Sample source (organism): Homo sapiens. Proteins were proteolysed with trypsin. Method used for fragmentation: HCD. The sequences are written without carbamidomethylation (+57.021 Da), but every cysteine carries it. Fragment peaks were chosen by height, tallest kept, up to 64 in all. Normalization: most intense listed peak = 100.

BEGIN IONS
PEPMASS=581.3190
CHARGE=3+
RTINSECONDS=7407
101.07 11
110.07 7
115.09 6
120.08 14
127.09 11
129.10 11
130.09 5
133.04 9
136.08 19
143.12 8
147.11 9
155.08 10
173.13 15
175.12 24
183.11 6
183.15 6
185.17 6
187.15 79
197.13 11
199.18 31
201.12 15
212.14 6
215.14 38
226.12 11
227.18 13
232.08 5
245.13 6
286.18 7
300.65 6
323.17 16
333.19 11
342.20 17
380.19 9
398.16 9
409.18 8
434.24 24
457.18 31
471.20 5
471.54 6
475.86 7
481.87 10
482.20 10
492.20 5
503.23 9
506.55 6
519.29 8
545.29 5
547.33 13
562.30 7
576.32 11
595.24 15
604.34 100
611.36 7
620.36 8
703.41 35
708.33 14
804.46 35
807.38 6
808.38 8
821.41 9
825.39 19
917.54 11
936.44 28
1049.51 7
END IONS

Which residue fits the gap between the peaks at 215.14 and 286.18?
Measured gap 71.04 versus residue mass 71.04: a match to alanine (A).

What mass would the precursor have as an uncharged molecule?
Evaluating 3 × (m/z − 1.00728) gives 1740.935 Da.

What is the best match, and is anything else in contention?
#1 TIACGPPQLTVGLTASR, 99%

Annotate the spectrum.
y6 604.34; a2 187.15; b2 215.14; y8 804.46; y7 703.41; y4 434.24; y1 175.12; b8 825.39; internal PPQ 323.17; internal TV 201.12; internal TV-CO 173.13; y5 547.33; y3 333.19; internal GP-CO 127.09; y9 917.54; internal PQ 226.12; imm. Q 101.07; b2-H2O 197.13; internal GP 155.08; internal GPPQ 380.19; b5 503.23; imm. C(cam) 133.04; y12^2 620.36; b3 286.18; y12-H2O^2 611.36; b8-H2O 807.38; internal TV-H2O 183.11; y2-NH3 245.13; internal AC 232.08

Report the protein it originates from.
KN motif and ankyrin repeat domain-containing protein 1 (KANK1, Q14678), residues 778 to 794.

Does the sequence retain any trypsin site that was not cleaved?
There are none.

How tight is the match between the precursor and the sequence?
+9.1 ppm, based on a calculated m/z of 581.3137.